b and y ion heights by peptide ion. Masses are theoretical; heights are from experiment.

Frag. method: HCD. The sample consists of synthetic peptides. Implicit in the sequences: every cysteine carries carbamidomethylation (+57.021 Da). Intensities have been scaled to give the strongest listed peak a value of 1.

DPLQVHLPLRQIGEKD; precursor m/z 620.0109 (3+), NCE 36
134.045 ... 0.19 y1
213.087 ... 0.42 b2
262.140 ... 0.36 y2
326.171 ... 0.34 b3
454.230 ... 0.25 b4
528.296 ... 0.28 y9++
553.298 ... 0.12 b5
584.838 ... 0.19 y10++
585.343 ... 0.12 b10++
653.367 ... 0.25 y11++
690.357 ... 0.13 b6
702.902 ... 0.14 y12++
766.931 ... 0.10 y13++
823.473 ... 0.13 y14++
1055.584 ... 1.00 y9
1168.668 ... 0.15 y10

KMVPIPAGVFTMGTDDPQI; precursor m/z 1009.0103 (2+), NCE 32
260.160 ... 0.08 y2
357.213 ... 1.00 y3
359.211 ... 0.28 b3
456.264 ... 0.03 b4
472.240 ... 0.10 y4
569.348 ... 0.47 b5
587.267 ... 0.02 y5
737.438 ... 0.08 b7
745.336 ... 0.05 y7
794.459 ... 0.05 b8
876.377 ... 0.02 y8
893.528 ... 0.15 b9
977.424 ... 0.07 y9
1040.596 ... 0.08 b10
1141.644 ... 0.07 b11
1272.684 ... 0.08 b12
1430.753 ... 0.01 b14
1448.673 ... 0.03 y14
1660.807 ... 0.03 b16

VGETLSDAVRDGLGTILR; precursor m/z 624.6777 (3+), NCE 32
157.097 ... 0.25 b2
175.119 ... 0.16 y1
286.140 ... 0.15 b3
288.203 ... 0.05 y2
387.187 ... 0.10 b4
401.287 ... 0.03 y3
500.271 ... 0.02 b5
500.799 ... 0.06 y9++
550.333 ... 0.05 y10++
559.356 ... 0.06 y5
585.851 ... 0.28 y11++
643.365 ... 0.22 y12++
686.881 ... 0.92 y13++
729.462 ... 0.06 y7
743.423 ... 0.54 y14++
793.947 ... 0.72 y15++
844.489 ... 0.05 y8
849.457 ... 0.07 b17++
858.468 ... 0.33 y16++
886.979 ... 1.00 y17++

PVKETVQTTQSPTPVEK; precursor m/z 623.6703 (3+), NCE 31
147.113 ... 0.11 y1
197.128 ... 0.20 b2
276.155 ... 0.14 y2
278.160 ... 0.02 b5++
325.223 ... 0.07 b3
327.695 ... 0.02 b6++
335.692 ... 0.24 y6++
375.224 ... 0.02 y3
379.208 ... 0.09 y7++
391.724 ... 0.12 b7++
442.248 ... 0.14 b8++
443.237 ... 0.04 y8++
454.266 ... 0.13 b4
472.277 ... 0.68 y4
492.772 ... 0.11 b9++
493.761 ... 0.05 y9++
544.285 ... 0.02 y10++
555.314 ... 0.12 b5
556.801 ... 0.11 b10++
573.324 ... 0.13 y5
600.317 ... 0.10 b11++
648.843 ... 0.02 b12++
654.382 ... 0.18 b6
670.377 ... 1.00 y6
757.409 ... 0.99 y7
782.441 ... 0.20 b7
797.428 ... 0.02 b15++
836.941 ... 0.09 y15++
883.488 ... 0.10 b8
885.468 ... 0.44 y8
886.475 ... 0.20 y16++
984.536 ... 0.10 b9
986.515 ... 0.25 y9
1087.563 ... 0.18 y10
1112.595 ... 0.02 b10
1199.627 ... 0.05 b11

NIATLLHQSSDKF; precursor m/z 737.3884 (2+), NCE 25
166.086 ... 0.05 y1
228.134 ... 1.00 b2
294.181 ... 0.29 y2
299.171 ... 0.45 b3
400.219 ... 0.27 b4
409.208 ... 0.09 y3
496.240 ... 0.10 y4
513.303 ... 0.13 b5
537.783 ... 0.02 y9++
583.272 ... 0.23 y5
588.306 ... 0.18 y10++
623.825 ... 0.93 y11++
626.387 ... 0.15 b6
654.849 ... 0.27 b12++
680.367 ... 0.16 y12++
711.331 ... 0.27 y6
763.446 ... 0.20 b7
848.390 ... 0.61 y7
891.505 ... 0.14 b8
961.474 ... 0.43 y8
978.537 ... 0.11 b9
1065.569 ... 0.07 b10
1074.558 ... 0.25 y9
1175.605 ... 0.46 y10
1180.596 ... 0.32 b11
1246.643 ... 0.74 y11
1308.691 ... 0.02 b12